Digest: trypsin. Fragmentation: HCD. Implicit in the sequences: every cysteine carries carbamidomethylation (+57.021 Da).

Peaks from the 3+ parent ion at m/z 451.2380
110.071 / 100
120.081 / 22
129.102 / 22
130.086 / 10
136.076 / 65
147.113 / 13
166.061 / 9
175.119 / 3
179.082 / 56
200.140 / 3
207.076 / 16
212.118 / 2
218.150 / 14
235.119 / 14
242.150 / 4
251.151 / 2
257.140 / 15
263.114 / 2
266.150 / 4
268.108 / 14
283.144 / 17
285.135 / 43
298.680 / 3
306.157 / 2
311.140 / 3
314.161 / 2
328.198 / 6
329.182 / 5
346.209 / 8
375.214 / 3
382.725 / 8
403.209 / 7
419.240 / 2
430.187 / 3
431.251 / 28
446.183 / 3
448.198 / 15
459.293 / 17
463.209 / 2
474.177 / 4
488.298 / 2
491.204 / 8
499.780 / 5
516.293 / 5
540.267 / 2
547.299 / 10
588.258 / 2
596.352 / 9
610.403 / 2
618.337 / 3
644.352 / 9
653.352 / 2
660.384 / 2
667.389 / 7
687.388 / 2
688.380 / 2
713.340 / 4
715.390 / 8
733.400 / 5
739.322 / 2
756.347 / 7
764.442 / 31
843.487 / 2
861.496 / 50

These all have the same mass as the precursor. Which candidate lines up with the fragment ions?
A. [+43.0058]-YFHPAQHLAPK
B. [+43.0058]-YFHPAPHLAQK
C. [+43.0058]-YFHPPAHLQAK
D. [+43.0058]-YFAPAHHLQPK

[+43.0058]-YFHPPAHLQAK (C). The number of matched b and y ions is 9 for A, 14 for B, 16 for C and 3 for D.

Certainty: 99%
Marked peaks: 110.071 immonium H, 136.076 immonium Y, 179.082 a1, 861.496 y8, 285.135 int FH, 764.442 y7, 431.251 y8^2, 129.102 y1-H2O, 120.081 immonium F, 459.293 y4, 207.076 b1, 257.140 int FH-CO, 218.150 y2, 235.119 int HP, 147.113 y1, 130.086 y1-NH3, 547.299 int PAHLQ, 644.352 int PPAHLQ, 596.352 y5, 382.725 y7^2, 491.204 b3, 346.209 y3, 756.347 b6, 403.209 int HPPA, 667.389 y6, 328.198 y3-H2O, 516.293 int PPAHL, 329.182 y3-NH3, 499.780 y9^2, 266.150 int PPA, 242.150 int LQ, 298.680 y5^2, 618.337 int PAHLQA, 200.140 y2-H2O, 463.209 a3, 251.151 int HL, 588.258 b4, 306.157 int PAH, 419.240 int PAHL